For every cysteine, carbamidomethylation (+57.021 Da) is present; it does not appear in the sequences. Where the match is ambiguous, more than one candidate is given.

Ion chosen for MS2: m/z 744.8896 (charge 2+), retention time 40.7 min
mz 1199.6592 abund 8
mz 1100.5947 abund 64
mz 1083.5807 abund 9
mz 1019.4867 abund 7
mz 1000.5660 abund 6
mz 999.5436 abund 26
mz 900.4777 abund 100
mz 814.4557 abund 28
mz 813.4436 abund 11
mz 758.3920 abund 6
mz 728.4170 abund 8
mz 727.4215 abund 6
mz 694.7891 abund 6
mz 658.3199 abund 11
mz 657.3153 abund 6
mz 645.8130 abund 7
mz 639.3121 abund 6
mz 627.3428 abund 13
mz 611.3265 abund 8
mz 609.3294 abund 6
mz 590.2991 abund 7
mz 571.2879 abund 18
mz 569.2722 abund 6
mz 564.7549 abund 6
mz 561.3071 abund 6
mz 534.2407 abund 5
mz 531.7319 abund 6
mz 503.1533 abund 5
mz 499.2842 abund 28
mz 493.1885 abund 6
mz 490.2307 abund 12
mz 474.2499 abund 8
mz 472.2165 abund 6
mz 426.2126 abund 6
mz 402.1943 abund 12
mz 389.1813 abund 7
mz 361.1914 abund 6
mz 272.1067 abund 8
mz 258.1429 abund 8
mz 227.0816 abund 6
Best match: GTMVTVSSVQPSAPK (confident, 99%)
Calculated mass: 1487.7654 Da | Error: -0.5 ppm | Cleavages seen: 7 of 14 | Observed mass: 1487.765 Da | Residues whose order the peaks leave open: G1-M3, S8-V9, P11-K15
Fragment assignments:
mz 1199.6592 abund 8 "y12"
mz 1100.5947 abund 64 "y11"
mz 1083.5807 abund 9 "none"
mz 1019.4867 abund 7 "none"
mz 1000.5660 abund 6 "none"
mz 999.5436 abund 26 "y10"
mz 900.4777 abund 100 "y9"
mz 814.4557 abund 28 "none"
mz 813.4436 abund 11 "y8"
mz 758.3920 abund 6 "none"
mz 728.4170 abund 8 "none"
mz 727.4215 abund 6 "none"
mz 694.7891 abund 6 "none"
mz 658.3199 abund 11 "b7-H2O"
mz 657.3153 abund 6 "none"
mz 645.8130 abund 7 "none"
mz 639.3121 abund 6 "none"
mz 627.3428 abund 13 "y6"
mz 611.3265 abund 8 "none"
mz 609.3294 abund 6 "y6-H2O"
mz 590.2991 abund 7 "none"
mz 571.2879 abund 18 "b6-H2O"
mz 569.2722 abund 6 "none"
mz 564.7549 abund 6 "none"
mz 561.3071 abund 6 "none"
mz 534.2407 abund 5 "none"
mz 531.7319 abund 6 "none"
mz 503.1533 abund 5 "none"
mz 499.2842 abund 28 "y5"
mz 493.1885 abund 6 "none"
mz 490.2307 abund 12 "b5"
mz 474.2499 abund 8 "none"
mz 472.2165 abund 6 "b5-H2O"
mz 426.2126 abund 6 "none"
mz 402.1943 abund 12 "int. SSVQ"
mz 389.1813 abund 7 "b4"
mz 361.1914 abund 6 "a4"
mz 272.1067 abund 8 "b3-H2O"
mz 258.1429 abund 8 "none"
mz 227.0816 abund 6 "none"

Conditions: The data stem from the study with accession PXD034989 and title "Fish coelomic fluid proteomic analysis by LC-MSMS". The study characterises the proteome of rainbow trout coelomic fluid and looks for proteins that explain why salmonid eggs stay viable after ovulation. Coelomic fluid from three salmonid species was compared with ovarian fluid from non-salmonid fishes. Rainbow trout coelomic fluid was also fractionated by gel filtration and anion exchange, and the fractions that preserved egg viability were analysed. The digest was prepared with trypsin. MS instrument: timsTOF Pro.